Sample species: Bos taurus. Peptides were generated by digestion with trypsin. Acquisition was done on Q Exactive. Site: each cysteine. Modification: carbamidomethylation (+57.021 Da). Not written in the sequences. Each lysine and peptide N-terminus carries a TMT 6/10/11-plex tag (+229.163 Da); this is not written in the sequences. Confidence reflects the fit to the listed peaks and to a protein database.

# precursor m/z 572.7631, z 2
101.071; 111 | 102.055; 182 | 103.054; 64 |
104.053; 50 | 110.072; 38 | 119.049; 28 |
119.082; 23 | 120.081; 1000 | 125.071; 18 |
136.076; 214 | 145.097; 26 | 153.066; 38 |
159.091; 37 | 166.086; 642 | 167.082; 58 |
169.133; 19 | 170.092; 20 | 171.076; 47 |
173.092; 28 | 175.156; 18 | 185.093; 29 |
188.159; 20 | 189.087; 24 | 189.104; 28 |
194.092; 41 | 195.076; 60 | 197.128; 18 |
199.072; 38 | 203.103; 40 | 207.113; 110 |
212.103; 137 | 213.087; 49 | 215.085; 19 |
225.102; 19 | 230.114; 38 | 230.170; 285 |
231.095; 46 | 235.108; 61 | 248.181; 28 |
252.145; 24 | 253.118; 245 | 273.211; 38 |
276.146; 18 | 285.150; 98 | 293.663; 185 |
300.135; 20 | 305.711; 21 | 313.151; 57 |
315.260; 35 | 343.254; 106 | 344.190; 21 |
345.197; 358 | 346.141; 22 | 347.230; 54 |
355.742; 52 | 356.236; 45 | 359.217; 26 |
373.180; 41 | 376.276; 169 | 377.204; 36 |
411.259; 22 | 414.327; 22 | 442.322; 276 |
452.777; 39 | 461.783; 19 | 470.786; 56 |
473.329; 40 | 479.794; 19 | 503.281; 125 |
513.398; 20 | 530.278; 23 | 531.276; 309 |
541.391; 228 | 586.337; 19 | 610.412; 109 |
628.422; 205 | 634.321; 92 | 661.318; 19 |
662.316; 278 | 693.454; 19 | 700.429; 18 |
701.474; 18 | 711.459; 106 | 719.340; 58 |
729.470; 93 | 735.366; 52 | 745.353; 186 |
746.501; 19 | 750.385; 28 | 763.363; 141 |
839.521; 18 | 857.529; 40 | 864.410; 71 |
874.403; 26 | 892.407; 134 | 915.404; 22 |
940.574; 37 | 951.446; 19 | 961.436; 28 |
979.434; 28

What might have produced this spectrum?
DWMTESF
Estimated confidence: near certain

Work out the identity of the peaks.
  166.086 y1
  253.118 y2
  345.197 b1
  531.276 b2
  662.316 b3
  763.363 b4
  892.407 b5
  979.434 b6
  235.108 y2-18
  745.353 b4-18
  874.403 b5-18
  961.436 b6-18
  503.281 a2
  634.321 a3
  735.366 a4
  864.410 a5
  951.446 a6
  102.055 immonium E
  104.053 immonium M
  120.081 immonium F
  159.091 immonium W
  230.170 tag ion

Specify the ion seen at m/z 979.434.
The signal at m/z 979.434 is annotated b6: the first 6 residues (DWMTES), charge 1+.

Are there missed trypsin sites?
Zero missed sites.